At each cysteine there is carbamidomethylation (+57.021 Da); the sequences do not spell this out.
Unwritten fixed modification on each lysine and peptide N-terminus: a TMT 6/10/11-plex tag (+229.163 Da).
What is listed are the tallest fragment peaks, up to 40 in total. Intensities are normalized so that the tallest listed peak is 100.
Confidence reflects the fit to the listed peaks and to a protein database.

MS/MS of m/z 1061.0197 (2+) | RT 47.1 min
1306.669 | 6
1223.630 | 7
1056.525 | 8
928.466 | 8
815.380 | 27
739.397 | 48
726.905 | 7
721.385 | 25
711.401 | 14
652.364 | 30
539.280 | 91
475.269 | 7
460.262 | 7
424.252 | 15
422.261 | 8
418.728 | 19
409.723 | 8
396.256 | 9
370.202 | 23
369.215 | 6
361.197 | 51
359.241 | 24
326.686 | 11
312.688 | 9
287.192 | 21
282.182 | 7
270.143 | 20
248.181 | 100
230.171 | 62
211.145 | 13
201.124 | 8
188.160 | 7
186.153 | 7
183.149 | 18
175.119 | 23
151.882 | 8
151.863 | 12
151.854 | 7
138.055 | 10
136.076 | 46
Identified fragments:
136.076 immonium Y
175.119 y1
230.171 intact tag
287.192 b1
359.241 y3
422.261 a2
815.380 b5
928.466 b6
1056.525 b7
1306.669 y11
Match: GYSYDLQVEEAYDLAR
P(correct): 90%
Close rivals: -
PTMs: only the fixed ones; Molecular formula: C92[13C]4H142N21[15N]O32; Calculated mass: 2120.0265 Da; Precursor error: -0.8 ppm; Explained intensity: 28%; Bonds covered: 6 of 15; Protein: Proteasome subunit beta type-5 (Psmb5, P28075); Residues: 201-216; Protein's organism: Rattus norvegicus

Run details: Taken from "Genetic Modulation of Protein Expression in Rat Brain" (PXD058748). The specimen is from Rattus norvegicus. Sample conditions: material: whole brain. Protein digestion was performed with trypsin. Run on Orbitrap Fusion, fragmented with HCD.